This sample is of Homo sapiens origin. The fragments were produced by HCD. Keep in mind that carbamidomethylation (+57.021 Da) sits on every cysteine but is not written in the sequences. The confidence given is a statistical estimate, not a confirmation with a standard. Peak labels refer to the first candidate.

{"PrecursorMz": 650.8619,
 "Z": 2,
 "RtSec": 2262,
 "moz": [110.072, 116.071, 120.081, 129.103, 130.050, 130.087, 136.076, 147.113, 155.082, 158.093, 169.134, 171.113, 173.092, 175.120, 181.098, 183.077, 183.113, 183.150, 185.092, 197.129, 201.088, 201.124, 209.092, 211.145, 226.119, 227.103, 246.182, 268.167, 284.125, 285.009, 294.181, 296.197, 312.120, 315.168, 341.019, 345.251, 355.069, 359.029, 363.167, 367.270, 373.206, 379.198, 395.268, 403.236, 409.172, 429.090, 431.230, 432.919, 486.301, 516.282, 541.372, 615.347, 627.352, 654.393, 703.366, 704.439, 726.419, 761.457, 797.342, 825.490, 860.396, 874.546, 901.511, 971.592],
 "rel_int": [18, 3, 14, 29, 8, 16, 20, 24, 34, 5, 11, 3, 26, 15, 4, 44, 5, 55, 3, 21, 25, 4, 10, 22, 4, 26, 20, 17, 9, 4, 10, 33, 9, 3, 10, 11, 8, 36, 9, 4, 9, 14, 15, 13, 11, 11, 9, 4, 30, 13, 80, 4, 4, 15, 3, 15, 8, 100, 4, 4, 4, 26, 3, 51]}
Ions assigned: y1-H2O (129.103), y1-NH3 (130.087), imm(Y) (136.076), y1 (147.113), int PV-CO (169.134), int LG (171.113), a2 (173.092), b2-H2O (183.077), int PL-CO (183.150), int PV (197.129), b2 (201.088), int EP-H2O (209.092), int PL (211.145), int EP (227.103), y2 (246.182), int PLG (268.167), int PVV (296.197), b3-H2O (312.120), y3 (345.251), int PVVV (395.268), b4-H2O (409.172), int PLGY (431.230), y9^2 (486.301), y5 (541.372), int PLGYPV (627.352), y6 (704.439), y7 (761.457), y8 (874.546), y9 (971.592)
Suggested sequence: EAEPLGYPVVVK (99%)
Modified residues: none
Formula: C61H97N13O18
Monoisotopic mass: 1299.7075 Da
Precursor mass error: +1.4 ppm
Source protein: N-acetylaspartylglutamate synthase A (RIMKLA, Q8IXN7)
Taxon: Homo sapiens
Neutral mass: 1299.709 Da
Order taken from the database: E1-A2, P8-V9